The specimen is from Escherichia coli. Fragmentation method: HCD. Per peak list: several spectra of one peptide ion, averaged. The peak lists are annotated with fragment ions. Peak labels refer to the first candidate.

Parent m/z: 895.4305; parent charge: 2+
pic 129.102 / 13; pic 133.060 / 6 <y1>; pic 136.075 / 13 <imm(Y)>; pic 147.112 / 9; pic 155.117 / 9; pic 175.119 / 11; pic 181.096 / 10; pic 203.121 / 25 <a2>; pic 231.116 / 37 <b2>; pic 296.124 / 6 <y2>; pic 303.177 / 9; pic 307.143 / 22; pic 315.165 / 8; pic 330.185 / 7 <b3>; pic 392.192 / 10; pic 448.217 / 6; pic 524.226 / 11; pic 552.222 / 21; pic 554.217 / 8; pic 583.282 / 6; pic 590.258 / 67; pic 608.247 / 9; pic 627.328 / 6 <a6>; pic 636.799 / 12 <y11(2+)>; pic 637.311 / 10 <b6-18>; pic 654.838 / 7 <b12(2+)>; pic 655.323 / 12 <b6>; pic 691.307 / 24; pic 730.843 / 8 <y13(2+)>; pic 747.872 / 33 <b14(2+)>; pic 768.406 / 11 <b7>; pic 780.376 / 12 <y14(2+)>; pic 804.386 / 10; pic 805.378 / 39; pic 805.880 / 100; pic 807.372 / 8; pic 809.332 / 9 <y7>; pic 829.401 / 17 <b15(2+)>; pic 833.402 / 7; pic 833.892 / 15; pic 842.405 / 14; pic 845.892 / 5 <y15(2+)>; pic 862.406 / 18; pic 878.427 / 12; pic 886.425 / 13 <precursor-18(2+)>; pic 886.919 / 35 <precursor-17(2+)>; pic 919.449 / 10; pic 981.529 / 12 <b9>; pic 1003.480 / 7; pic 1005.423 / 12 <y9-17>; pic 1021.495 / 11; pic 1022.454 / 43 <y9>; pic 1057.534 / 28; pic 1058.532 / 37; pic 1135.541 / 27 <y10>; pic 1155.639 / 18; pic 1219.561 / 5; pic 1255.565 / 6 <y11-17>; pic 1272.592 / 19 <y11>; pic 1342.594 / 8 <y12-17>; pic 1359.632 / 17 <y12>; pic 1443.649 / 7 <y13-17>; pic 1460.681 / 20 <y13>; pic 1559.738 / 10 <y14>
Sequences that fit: {"VMVTSHLGRPTEGEYN": "99%"}
Elemental formula: C76H120N22O26S
Intensity explained: 44%
Cleavages seen: 11 of 15
Protein match: Phosphoglycerate kinase (pgk, P0A799)
Organism: Escherichia coli
Residues the ladder does not order: G8-R9, P10-E12, G13-E14